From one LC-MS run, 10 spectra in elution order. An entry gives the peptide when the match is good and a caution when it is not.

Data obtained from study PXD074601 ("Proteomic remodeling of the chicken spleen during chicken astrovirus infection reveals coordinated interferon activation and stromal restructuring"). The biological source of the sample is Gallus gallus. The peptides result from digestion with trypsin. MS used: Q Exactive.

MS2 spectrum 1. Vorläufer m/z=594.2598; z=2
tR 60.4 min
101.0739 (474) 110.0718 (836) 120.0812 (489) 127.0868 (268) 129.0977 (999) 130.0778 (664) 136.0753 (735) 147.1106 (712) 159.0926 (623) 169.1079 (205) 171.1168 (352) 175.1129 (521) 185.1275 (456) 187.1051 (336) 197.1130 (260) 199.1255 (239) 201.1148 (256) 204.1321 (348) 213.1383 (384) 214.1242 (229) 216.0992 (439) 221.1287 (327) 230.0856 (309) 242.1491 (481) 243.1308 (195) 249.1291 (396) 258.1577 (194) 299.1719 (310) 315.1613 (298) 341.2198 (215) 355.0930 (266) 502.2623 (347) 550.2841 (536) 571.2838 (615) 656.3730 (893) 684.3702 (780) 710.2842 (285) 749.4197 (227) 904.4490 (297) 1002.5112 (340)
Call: VNTYC[+45.9877]ADVEK
Match confidence: 0.90
Lower-ranked matches: nothing close
Mods: methylthio (MMTS) blocking on C5 | Share of listed intensity explained: 12% | Backbone bonds with an ion: 3 of 9 | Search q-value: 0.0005
What each peak is: 147.1106: y1 | 710.2842: y6 | 315.1613: b3 | 136.0753: imm(Y)

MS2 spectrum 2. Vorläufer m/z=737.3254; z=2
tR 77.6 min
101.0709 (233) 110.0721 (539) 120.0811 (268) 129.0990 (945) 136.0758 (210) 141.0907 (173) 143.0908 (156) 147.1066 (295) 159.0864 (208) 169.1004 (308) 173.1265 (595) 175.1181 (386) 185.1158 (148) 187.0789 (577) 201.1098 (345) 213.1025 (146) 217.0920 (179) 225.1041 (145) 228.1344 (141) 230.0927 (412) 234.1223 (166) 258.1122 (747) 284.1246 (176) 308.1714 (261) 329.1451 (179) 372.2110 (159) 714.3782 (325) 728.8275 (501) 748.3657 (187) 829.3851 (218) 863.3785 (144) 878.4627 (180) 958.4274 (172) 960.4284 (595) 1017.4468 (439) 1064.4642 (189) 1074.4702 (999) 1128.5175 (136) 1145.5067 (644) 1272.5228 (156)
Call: GEAAAGGPC[+45.9877]PELAER
Match confidence: 0.99
Lower-ranked matches: nothing close
Mods: methylthio (MMTS) blocking on C9 | Share of listed intensity explained: 29% | Backbone bonds with an ion: 7 of 14 | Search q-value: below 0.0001
What each peak is: 175.1181: y1 | 714.3782: y6 | 863.3785: y7 | 960.4284: y8 | 1017.4468: y9 | 1074.4702: y10 | 1145.5067: y11 | 329.1451: b4

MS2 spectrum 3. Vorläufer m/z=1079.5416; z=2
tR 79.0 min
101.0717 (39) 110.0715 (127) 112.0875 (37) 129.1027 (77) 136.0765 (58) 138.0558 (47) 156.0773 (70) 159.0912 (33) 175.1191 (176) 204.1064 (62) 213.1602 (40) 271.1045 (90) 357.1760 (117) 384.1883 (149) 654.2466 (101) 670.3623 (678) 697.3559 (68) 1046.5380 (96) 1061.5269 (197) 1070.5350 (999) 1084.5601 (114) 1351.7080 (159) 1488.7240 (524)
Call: FSTGGSNRPAVWLDTGIHSR
Match confidence: 0.60
Lower-ranked matches: anything else (prob. 0.40)
What each peak is: 175.1191: y1 | 670.3623: y6 | 1084.5601: y9 | 1351.7080: y12 | 1488.7240: b14 | 1070.5350: parent-H2O 2+ | 110.0715: imm(H) | 112.0875: imm(R-NH3) | 159.0912: imm(W)

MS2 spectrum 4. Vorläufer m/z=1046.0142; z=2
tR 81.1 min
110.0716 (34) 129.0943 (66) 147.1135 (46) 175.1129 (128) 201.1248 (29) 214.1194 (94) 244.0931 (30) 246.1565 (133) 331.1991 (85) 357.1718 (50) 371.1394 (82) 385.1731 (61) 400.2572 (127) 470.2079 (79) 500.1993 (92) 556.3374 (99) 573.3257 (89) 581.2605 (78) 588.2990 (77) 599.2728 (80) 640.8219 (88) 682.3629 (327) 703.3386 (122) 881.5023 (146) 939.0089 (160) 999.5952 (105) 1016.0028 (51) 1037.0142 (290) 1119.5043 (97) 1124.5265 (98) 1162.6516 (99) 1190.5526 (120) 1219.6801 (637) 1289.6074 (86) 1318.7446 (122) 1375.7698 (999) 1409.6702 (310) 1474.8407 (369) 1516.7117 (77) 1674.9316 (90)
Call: [-17.0265]-QMQVVLERPETDHVAEAR
Match confidence: 0.90
Lower-ranked matches: nothing close
Mods: cyclisation to pyroglutamate on the N-terminus | Share of listed intensity explained: 26% | Backbone bonds with an ion: 7 of 17 | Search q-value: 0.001
What each peak is: 246.1565: y2 | 1124.5265: y10 | 640.8219: y11 2+ | 371.1394: b3 | 470.2079: b4 | 682.3629: b6 | 1409.6702: b12 | 588.2990: b10-H2O 2+ | 1037.0142: parent-H2O 2+ | 110.0716: imm(H)

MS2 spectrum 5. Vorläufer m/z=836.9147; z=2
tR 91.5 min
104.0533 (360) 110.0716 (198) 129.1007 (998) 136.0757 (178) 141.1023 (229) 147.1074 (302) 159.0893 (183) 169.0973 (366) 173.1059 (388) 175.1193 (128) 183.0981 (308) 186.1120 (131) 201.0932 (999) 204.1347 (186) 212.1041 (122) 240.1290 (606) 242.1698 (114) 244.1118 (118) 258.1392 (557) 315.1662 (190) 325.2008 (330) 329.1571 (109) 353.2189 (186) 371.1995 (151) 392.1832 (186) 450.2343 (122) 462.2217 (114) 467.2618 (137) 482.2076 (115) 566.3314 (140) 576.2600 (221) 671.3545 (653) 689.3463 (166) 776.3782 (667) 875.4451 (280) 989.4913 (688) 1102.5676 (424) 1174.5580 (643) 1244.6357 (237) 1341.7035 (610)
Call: EAMPAALNVSLNEEGK
Match confidence: 0.99
Lower-ranked matches: nothing close
Mods: none | Share of listed intensity explained: 50% | Backbone bonds with an ion: 10 of 15 | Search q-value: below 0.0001
What each peak is: 204.1347: y2 | 462.2217: y4 | 576.2600: y5 | 689.3463: y6 | 776.3782: y7 | 875.4451: y8 | 989.4913: y9 | 1102.5676: y10 | 1244.6357: y12 | 1341.7035: y13 | 671.3545: y13 2+ | 129.1007: y1-H2O | 315.1662: y3-H2O | 482.2076: b5-H2O | 353.2189: internal-PAAL | 467.2618: internal-PAALN | 566.3314: internal-PAALNV | 104.0533: imm(M)

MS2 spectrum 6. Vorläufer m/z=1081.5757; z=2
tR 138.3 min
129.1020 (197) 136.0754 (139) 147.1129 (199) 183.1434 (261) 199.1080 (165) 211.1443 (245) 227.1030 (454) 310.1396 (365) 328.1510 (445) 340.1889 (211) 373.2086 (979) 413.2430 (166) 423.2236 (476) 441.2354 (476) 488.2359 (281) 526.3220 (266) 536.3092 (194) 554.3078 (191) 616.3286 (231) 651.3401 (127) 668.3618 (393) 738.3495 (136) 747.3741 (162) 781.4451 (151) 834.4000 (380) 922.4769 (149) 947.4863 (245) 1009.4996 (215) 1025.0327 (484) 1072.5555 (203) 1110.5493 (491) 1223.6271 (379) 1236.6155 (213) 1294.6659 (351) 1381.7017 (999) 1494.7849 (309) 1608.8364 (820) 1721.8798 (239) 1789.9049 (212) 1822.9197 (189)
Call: LPETINLSALYLSMKDPEK
Match confidence: 0.99
Lower-ranked matches: nothing close
Mods: none | Share of listed intensity explained: 84% | Backbone bonds with an ion: 17 of 18 | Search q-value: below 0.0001
What each peak is: 147.1129: y1 | 373.2086: y3 | 488.2359: y4 | 616.3286: y5 | 747.3741: y6 | 834.4000: y7 | 947.4863: y8 | 1110.5493: y9 | 1223.6271: y10 | 1294.6659: y11 | 1381.7017: y12 | 1494.7849: y13 | 1608.8364: y14 | 1025.0327: y18 2+ | 211.1443: b2 | 340.1889: b3 | 441.2354: b4 | 668.3618: b6 | 781.4451: b7 | 129.1020: y1-H2O | 423.2236: b4-H2O | 536.3092: b5-H2O | 651.3401: b6-NH3 | 922.4769: b9-NH3 | 1072.5555: parent-H2O 2+ | 199.1080: internal-PE-CO | 227.1030: internal-PE | 310.1396: internal-PET-H2O | 328.1510: internal-PET | 136.0754: imm(Y)

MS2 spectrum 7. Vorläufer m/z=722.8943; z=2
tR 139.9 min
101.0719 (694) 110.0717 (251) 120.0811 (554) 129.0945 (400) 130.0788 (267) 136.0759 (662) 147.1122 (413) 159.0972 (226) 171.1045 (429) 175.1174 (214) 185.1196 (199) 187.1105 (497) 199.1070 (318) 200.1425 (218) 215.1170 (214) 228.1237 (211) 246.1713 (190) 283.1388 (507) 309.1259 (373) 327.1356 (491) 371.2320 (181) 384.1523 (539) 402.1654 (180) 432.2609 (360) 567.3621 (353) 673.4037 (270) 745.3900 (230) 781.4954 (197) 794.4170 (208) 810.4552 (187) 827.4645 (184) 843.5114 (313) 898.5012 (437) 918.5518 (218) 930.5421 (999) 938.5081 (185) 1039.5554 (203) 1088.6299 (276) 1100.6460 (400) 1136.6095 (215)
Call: ESQGISGILQWVK
Match confidence: 0.99
Lower-ranked matches: nothing close
Mods: none | Share of listed intensity explained: 32% | Backbone bonds with an ion: 7 of 12 | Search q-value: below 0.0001
What each peak is: 147.1122: y1 | 432.2609: y3 | 673.4037: y5 | 843.5114: y7 | 930.5421: y8 | 1100.6460: y10 | 402.1654: b4 | 384.1523: b4-H2O | 371.2320: internal-ISGI | 101.0719: imm(Q)

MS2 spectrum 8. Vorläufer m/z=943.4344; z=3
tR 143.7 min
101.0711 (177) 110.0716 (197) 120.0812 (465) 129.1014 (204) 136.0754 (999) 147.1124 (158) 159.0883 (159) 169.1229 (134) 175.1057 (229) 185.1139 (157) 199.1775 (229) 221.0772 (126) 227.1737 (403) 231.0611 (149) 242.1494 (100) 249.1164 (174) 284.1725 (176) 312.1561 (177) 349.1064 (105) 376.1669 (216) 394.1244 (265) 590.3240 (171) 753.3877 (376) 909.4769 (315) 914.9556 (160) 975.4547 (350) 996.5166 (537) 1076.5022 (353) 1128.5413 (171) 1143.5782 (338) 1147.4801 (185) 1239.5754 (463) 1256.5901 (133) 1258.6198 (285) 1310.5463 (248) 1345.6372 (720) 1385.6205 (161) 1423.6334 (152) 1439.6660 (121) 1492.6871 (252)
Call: LLC[+45.9877]VQWSPVDSDSIYTGADDFSVHK
Match confidence: 0.90
Lower-ranked matches: nothing close
Mods: methylthio (MMTS) blocking on C3 | Share of listed intensity explained: 47% | Backbone bonds with an ion: 8 of 24 | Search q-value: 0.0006
What each peak is: 147.1124: y1 | 284.1725: y2 | 975.4547: y9 | 1076.5022: y10 | 1239.5754: y11 | 1439.6660: y13 | 227.1737: b2 | 376.1669: b3 | 129.1014: y1-H2O | 1256.5901: b11-H2O | 199.1775: a2 | 231.0611: internal-DD | 312.1561: internal-PVD | 101.0711: imm(Q) | 110.0716: imm(H) | 120.0812: imm(F) | 136.0754: imm(Y)

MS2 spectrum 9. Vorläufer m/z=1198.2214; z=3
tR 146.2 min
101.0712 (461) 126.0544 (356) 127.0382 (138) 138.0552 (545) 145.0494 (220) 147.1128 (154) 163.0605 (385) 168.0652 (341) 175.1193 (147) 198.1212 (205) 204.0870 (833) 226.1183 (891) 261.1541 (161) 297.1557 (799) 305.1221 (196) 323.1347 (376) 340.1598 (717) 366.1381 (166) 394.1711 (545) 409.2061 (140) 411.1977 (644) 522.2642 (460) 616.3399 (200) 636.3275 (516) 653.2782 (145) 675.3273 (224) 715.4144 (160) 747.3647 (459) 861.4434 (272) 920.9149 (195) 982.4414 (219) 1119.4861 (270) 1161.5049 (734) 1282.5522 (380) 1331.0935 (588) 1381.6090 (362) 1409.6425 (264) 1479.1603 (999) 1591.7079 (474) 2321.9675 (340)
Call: NPQAPQPQAPEIPWADEENVVYHLTDEDFDK
Match confidence: 0.90
Lower-ranked matches: nothing close
Mods: none | Share of listed intensity explained: 66% | Backbone bonds with an ion: 12 of 30 | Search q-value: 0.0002
What each peak is: 147.1128: y1 | 409.2061: y3 | 653.2782: y5 | 982.4414: y8 | 1119.4861: y9 | 1282.5522: y10 | 1381.6090: y11 | 2321.9675: y19 | 1161.5049: y19 2+ | 1331.0935: y22 2+ | 1479.1603: y25 2+ | 1591.7079: y27 2+ | 340.1598: b3 | 411.1977: b4 | 323.1347: b3-NH3 | 394.1711: b4-NH3 | 198.1212: internal-PQ-CO | 226.1183: internal-PQ | 297.1557: internal-PQA | 522.2642: internal-PQAPQ | 636.3275: internal-PQAPEI | 101.0712: imm(Q)

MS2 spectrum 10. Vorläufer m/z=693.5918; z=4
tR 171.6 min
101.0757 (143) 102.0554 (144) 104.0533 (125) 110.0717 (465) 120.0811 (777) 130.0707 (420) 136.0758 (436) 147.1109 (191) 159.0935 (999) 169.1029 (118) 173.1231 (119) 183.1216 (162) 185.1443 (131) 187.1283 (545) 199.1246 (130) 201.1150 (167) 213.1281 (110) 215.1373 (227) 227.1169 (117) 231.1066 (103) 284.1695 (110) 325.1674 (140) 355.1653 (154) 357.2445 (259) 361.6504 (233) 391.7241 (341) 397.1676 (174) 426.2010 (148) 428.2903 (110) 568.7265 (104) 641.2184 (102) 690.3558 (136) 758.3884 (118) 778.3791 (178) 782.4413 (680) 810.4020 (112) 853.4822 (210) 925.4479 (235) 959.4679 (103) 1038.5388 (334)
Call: TLVTEYFSWEGEFAHVGKPFNQGK
Match confidence: 0.60
Lower-ranked matches: anything else (prob. 0.40)
What each peak is: 147.1109: y1 | 690.3558: y6 | 758.3884: y14 2+ | 959.4679: y17 2+ | 215.1373: b2 | 102.0554: imm(E) | 110.0717: imm(H) | 120.0811: imm(F) | 136.0758: imm(Y) | 159.0935: imm(W)